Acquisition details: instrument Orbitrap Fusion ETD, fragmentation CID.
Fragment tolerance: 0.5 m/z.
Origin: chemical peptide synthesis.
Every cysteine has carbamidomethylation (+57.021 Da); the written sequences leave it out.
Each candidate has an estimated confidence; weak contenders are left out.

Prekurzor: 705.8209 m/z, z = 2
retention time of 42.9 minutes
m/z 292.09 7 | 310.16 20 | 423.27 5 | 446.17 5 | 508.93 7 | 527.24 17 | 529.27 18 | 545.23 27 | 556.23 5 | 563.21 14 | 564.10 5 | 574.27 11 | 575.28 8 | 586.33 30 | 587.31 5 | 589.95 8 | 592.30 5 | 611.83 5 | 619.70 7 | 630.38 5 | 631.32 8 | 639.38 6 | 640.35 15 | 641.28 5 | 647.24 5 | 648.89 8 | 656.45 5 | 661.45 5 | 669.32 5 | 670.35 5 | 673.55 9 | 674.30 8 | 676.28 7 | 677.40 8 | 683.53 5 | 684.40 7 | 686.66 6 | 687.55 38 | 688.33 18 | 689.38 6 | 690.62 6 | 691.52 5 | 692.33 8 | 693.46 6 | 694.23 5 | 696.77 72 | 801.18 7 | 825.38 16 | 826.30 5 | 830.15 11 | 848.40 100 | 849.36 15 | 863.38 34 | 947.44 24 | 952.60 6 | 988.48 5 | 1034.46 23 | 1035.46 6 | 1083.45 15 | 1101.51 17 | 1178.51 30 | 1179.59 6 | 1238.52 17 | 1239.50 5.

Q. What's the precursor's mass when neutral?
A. 1409.627 Da = 2 × (m/z − 1.00728).

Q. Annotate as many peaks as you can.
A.
* 310.16 = y3+
* 423.27 = y4+
* 586.33 = y5+
* 848.40 = y7+
* 947.44 = y8+
* 1034.46 = y9+
* 1178.51 = y11+
* 589.95 = y11++
* 640.35 = y12++
* 563.21 = b6+
* 825.38 = b8+
* 988.48 = b9+
* 1101.51 = b10+
* 1238.52 = b11+
* 292.09 = y3-H2O+
* 631.32 = y12-H2O++
* 446.17 = b5-H2O+
* 545.23 = b6-H2O+
* 692.33 = b7-H2O+
* 1083.45 = b10-H2O+
* 696.77 = precursor-H2O++
* 564.10 = b6+ M+1
* 587.31 = y5+ M+1
* 826.30 = b8+ M+1
* 849.36 = y7+ M+1
* 1035.46 = y9+ M+1
* 1179.59 = y11+ M+1
* 1239.50 = b11+ M+1

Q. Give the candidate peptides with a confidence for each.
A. MTGSSVFDYIHPG (0.99)

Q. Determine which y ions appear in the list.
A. y3, y4, y5, y7, y8, y9, y11 and y12.

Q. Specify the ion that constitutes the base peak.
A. The signal at m/z 848.40 is annotated y7+: the last 7 residues (FDYIHPG), charge 1+.

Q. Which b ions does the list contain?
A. b6, b8, b9, b10 and b11.